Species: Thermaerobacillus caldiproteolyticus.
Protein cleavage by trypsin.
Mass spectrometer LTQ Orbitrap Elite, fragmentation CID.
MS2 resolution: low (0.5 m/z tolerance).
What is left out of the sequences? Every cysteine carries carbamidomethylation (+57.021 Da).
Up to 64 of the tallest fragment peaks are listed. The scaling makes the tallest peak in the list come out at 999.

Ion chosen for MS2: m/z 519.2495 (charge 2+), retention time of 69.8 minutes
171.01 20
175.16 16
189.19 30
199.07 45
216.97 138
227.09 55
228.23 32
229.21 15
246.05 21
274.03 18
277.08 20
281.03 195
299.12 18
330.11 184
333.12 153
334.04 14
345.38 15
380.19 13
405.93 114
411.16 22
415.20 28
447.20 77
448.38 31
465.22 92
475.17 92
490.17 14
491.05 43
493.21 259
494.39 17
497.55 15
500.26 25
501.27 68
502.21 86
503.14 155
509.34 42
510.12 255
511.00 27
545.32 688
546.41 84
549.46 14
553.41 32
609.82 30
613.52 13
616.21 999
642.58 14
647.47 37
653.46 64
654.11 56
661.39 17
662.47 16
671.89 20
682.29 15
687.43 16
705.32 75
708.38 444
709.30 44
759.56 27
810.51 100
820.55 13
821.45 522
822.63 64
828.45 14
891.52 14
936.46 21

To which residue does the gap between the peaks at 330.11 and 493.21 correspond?
The gap is 163.10, which matches tyrosine (Y), residue mass 163.06.

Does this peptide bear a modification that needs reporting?
Modifications to report: none.

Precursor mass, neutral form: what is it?
The calculation (m/z − 1.00728) × 2 returns 1036.484 Da.

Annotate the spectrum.
189.19 -> a2, 199.07 -> b2-H2O, 216.97 -> b2, 330.11 -> b3, 333.12 -> y2, 411.16 -> y6^2, 465.22 -> a4, 475.17 -> b4-H2O, 493.21 -> b4, 494.39 -> b4+i, 510.12 -> precursor-H2O^2, 545.32 -> y4, 546.41 -> y4+i, 705.32 -> b6, 708.38 -> y5, 709.30 -> y5+i, 821.45 -> y6, 822.63 -> y6+i, 936.46 -> y7

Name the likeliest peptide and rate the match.
TDLYPDWK, firm

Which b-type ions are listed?
b2, b3, b4 and b6.

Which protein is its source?
Putative amidohydrolase (HNR31_001175, A0A7W0BYB6), residues 279 to 286 (not unique: other genes encoding it, 1).